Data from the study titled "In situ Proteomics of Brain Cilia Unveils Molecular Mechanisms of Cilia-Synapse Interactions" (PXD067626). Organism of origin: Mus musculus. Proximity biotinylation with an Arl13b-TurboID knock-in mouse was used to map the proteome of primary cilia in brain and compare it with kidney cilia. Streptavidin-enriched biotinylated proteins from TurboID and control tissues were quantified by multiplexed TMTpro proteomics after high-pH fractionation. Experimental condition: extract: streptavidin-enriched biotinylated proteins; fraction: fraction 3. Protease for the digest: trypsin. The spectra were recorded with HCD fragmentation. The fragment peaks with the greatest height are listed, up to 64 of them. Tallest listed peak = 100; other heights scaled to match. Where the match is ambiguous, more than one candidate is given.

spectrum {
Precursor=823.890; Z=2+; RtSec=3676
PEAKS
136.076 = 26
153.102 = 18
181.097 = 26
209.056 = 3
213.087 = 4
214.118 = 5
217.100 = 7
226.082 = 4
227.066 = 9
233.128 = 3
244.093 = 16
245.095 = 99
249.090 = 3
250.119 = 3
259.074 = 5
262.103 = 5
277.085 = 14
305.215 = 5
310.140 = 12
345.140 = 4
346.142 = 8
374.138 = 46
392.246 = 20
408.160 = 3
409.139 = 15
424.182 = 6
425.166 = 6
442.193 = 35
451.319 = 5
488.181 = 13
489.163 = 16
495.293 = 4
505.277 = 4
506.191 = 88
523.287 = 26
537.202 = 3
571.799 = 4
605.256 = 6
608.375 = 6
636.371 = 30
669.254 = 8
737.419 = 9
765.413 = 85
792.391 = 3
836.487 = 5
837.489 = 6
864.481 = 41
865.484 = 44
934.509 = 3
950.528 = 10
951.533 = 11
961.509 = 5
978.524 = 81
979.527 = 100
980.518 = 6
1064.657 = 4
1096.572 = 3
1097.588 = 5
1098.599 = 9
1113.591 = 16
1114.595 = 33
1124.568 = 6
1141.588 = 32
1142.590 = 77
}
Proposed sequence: [TMTpro]-SMLEVNYPM[Oxidation]EN
Match probability: 0.99
Modified residues: a TMTpro tag on the N-terminus and oxidation on M9
Calculated mass: 1645.7652 Da
Matched intensity: 78%
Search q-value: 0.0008
Measured neutral mass: 1645.765 Da
Interpreted peaks:
  979.527 b(6) iso1
  245.095 internal PM[Oxidation]
  506.191 y(4)
  765.413 b(4)
  978.524 b(6)
  374.138 internal PM[Oxidation]E
  865.484 b(5) iso1
  864.481 b(5)
  442.193 y(4)-CH4SO
  1141.588 b(7)
  636.371 b(3)
  136.076 immonium Y
  523.287 b(2)
  392.246 b(1)
  244.093 y(2)-H2O
  489.163 y(4)-NH3
  1113.591 a(7)
  409.139 y(3)
  277.085 internal M[Oxidation]E
  488.181 y(4)-H2O
  951.533 a(6) iso1
  950.528 a(6)
  737.419 a(4)
  669.254 y(5)
  217.100 internal PM[Oxidation]-CO
  1124.568 b(7)-NH3
  605.256 y(5)-CH4SO
  608.375 a(3)
  836.487 a(5)
  305.215 intact tag
  262.103 y(2)
  259.074 internal M[Oxidation]E-H2O
  214.118 internal VN
  505.277 b(2)-H2O
  345.140 y(3)-CH4SO
  495.293 a(2)
  537.202 internal YPM[Oxidation]E
  408.160 internal YPM[Oxidation]
  249.090 internal M[Oxidation]E-CO